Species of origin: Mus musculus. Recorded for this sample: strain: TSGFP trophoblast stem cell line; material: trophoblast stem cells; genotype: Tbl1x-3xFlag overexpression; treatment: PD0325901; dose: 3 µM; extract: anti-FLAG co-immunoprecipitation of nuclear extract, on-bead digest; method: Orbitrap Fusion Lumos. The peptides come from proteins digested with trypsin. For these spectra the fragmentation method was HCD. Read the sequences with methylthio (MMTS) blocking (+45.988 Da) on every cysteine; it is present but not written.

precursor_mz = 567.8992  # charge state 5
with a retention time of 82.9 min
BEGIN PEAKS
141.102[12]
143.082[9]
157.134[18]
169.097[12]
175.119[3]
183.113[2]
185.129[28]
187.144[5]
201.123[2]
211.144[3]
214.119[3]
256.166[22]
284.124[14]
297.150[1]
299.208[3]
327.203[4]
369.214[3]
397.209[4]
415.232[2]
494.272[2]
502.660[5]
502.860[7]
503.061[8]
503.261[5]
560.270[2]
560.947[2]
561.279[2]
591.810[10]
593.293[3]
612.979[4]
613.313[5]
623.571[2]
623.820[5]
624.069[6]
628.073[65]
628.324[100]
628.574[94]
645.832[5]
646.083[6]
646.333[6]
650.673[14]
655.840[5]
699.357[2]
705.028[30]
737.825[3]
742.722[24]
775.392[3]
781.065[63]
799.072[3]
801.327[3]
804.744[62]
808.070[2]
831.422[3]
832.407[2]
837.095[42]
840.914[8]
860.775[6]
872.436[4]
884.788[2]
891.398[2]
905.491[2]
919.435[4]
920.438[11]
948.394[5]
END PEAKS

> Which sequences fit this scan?
IAAAPADLYLRPGSEQPGRPGSHGYVR [99%]

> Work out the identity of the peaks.
y1	175.119
y4	494.272
y7	775.392
y8	872.436
y11++	591.810
y12++	655.840
y16++	840.914
y16+++	560.947
y17+++	612.979
y18+++	650.673
y19+++	705.028
y20+++	742.722
y21+++	781.065
y22+++	804.744
y23+++	837.095
y24+++	860.775
b2	185.129
b3	256.166
b4	327.203
y16-NH3++	832.407
a2	157.134
a4	299.208
int AP-CO	141.102
int AA	143.082
int AP	169.097
int AAA	214.119
int PAD	284.124
int PADL	397.209
int PADLY	560.270
y16+++ 13C	561.279
y17+++ 13C	613.313

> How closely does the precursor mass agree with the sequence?
From the calculated m/z, 567.8988, an error of +0.7 ppm follows.

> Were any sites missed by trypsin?
No, none.

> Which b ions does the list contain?
b2, b3 and b4.

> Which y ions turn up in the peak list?
y1, y4, y7, y8, y11, y12, y16, y17, y18, y19, y20, y21, y22, y23 and y24.